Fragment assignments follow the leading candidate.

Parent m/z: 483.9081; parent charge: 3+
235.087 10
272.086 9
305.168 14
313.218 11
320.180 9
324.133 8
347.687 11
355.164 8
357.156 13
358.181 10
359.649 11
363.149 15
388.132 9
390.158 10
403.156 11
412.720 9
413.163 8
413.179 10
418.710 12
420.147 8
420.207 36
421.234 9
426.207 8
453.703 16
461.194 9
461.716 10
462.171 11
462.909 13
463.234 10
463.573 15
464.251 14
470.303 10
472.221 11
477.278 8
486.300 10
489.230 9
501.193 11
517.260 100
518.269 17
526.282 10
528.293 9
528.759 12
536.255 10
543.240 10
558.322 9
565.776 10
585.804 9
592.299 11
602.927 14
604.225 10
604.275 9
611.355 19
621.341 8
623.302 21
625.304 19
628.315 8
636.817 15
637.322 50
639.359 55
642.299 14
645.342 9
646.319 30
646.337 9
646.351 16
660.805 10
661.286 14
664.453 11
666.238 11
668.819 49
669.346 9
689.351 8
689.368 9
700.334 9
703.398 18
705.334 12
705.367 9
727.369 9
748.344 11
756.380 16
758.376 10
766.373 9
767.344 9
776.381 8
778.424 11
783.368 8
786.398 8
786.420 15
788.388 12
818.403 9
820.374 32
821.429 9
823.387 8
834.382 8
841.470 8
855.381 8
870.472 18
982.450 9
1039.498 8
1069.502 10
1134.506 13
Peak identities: y4+ 420.21 | y5+ +P 517.26 | y11++ 625.30 | y12++ +S 668.82 | b6+ 639.36 | b6++ 320.18 | b7+ +F 786.42 | y6-NH3++ 324.13 | y8-CH4SO+ 818.40 | y12-CH4SO++ 636.82 | b6-H2O+ 621.34 | internal SNR 358.18
Proposed peptide: LSNRPAFM(ox)PSEGK
Est. probability: 70%
Close rivals: ISNRPAFM(ox)PSEGK - 25%
Leucine and isoleucine cannot be told apart here.

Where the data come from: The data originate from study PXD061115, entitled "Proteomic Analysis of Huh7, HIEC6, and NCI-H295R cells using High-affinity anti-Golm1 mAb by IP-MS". Derived from Homo sapiens. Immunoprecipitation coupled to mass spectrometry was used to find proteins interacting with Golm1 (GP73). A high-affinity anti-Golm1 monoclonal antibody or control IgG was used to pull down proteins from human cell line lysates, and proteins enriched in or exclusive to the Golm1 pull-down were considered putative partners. The digest was prepared with trypsin. The experiment used Bruker Daltonics timsTOF series as its mass spectrometer.